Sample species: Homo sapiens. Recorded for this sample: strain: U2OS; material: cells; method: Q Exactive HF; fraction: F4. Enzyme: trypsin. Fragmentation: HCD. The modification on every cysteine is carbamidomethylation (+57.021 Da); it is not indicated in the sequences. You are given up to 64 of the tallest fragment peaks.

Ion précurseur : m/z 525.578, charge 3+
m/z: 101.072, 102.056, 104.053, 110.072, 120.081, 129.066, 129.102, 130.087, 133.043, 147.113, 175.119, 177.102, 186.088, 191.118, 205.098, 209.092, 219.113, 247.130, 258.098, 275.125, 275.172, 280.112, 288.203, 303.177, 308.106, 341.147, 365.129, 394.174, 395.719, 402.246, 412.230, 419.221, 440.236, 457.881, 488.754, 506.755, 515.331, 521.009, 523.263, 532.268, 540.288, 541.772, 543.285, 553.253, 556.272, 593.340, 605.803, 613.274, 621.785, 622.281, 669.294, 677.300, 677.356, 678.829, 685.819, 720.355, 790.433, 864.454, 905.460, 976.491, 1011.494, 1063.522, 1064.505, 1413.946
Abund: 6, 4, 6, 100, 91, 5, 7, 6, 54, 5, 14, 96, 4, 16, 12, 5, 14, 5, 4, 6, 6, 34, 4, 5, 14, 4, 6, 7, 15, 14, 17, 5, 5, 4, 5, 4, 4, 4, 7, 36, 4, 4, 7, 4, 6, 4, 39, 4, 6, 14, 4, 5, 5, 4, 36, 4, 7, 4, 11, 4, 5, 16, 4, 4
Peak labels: 147.11 -> y1 +K; 275.17 -> y2 +Q; 412.23 -> y3 +H; 540.29 -> y4 +Q; 677.36 -> y5 +H; 790.43 -> y6 +L; 395.72 -> y6(2+); 905.46 -> y7 +D; 976.49 -> y8 +A; 488.75 -> y8(2+); 1063.52 -> y9 +S; 532.27 -> y9(2+); 605.80 -> y10(2+) +F; 685.82 -> y11(2+) +C; 205.10 -> b2 +GF; 365.13 -> b3 +C; 129.10 -> y1-H2O; 130.09 -> y1-NH3; 523.26 -> y4-NH3; 677.30 -> y11-NH3(2+); 177.10 -> a2; 280.11 -> int(FC-CO); 308.11 -> int(FC); 101.07 -> imm Q; 110.07 -> imm H; 120.08 -> imm F; 133.04 -> imm C(cam)
ID: GFCFSADLHQHQK (confident)
Modifications: only the fixed ones
Molecular formula: C69H99N21O20S
Monoisotopic mass: 1573.7096 Da
Matched intensity: 74%
Bond coverage: 11 of 12
Measured neutral mass: 1573.712 Da
Order not shown by the fragments: G1-F2